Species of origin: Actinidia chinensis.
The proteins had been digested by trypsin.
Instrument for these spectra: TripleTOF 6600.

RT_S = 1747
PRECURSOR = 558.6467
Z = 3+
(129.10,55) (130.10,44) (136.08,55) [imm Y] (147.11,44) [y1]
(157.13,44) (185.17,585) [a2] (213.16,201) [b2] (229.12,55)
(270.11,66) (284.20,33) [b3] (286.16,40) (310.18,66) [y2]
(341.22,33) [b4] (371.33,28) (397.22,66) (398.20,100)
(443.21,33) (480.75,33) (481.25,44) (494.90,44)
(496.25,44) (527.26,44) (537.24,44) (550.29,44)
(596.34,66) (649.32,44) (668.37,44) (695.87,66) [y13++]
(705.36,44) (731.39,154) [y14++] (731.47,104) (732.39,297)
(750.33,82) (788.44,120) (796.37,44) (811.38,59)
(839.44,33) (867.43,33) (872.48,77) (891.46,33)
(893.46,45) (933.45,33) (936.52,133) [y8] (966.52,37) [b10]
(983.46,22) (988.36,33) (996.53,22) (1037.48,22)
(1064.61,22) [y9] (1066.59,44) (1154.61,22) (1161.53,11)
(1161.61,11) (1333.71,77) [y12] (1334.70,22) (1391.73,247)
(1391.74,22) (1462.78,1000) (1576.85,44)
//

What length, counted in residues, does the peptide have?
16 residues long.

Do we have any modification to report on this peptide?
No, none.

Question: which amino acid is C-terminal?
K = lysine.

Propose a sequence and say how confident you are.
{"VIAGPGDKPMIVVSYK": "near certain"}

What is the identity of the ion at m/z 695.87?
The peak at m/z 695.87 belongs to y13++, i.e. the last 13 residues (GPGDKPMIVVSYK), charge 2+.

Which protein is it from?
Mediator of RNA polymerase II transcription subunit 37e (CEY00_Acc16859, A0A2R6QKF0), residues 97 to 112.

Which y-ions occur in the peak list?
y1, y2, y8, y9, y12, y13 and y14.